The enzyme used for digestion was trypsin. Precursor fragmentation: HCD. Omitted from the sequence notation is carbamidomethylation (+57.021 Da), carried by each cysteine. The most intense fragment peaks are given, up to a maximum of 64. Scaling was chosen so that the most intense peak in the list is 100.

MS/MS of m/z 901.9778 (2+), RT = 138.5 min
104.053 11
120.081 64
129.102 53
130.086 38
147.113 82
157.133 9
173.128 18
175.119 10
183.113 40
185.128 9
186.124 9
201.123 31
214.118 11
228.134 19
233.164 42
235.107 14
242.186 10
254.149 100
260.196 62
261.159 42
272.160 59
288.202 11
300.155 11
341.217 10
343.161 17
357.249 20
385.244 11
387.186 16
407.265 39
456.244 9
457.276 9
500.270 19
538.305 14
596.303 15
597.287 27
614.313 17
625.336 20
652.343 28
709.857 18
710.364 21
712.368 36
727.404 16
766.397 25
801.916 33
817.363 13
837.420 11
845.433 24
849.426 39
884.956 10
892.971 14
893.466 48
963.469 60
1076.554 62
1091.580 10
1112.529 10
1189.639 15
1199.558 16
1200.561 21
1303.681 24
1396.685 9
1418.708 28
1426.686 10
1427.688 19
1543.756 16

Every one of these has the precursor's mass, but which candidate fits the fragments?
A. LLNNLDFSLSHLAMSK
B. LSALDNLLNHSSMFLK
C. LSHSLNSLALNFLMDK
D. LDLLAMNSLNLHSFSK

Answer: B
Matched b and y fragment ions: 3 for A, 26 for B, 6 for C and 2 for D.

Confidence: firm, 99%
Fragment assignments:
  254.149 b3-H2O
  147.113 y1
  120.081 F immonium
  260.196 y2
  1076.554 y9
  963.469 y8
  272.160 b3
  129.102 y1-H2O
  893.466 precursor-NH3^2
  233.164 internal-FL-CO
  261.159 internal-FL
  183.113 b2-H2O
  407.265 y3
  849.426 y7
  130.086 y1-NH3
  712.368 y6
  801.916 y14^2
  201.123 b2
  652.343 y11^2
  1418.708 y12
  597.287 b6-NH3
  766.397 y13^2
  845.433 y15^2
  1303.681 y11
  710.364 b7-NH3
  357.249 a4
  625.336 y5
  228.134 internal-NL
  500.270 b5
  709.857 y12^2
  173.128 a2
  343.161 internal-LDN
  614.313 b6
  387.186 internal-SALD
  727.404 b7
  1543.756 b14
  1189.639 y10
  596.303 b6-H2O
  538.305 y4
  892.971 precursor-H2O^2
  104.053 M immonium
  300.155 internal-ALD
  385.244 b4
  1091.580 b10
  242.186 y2-H2O
  341.217 internal-NLL
  1396.685 b13
  185.128 internal-AL
  456.244 internal-LDNL
  157.133 internal-AL-CO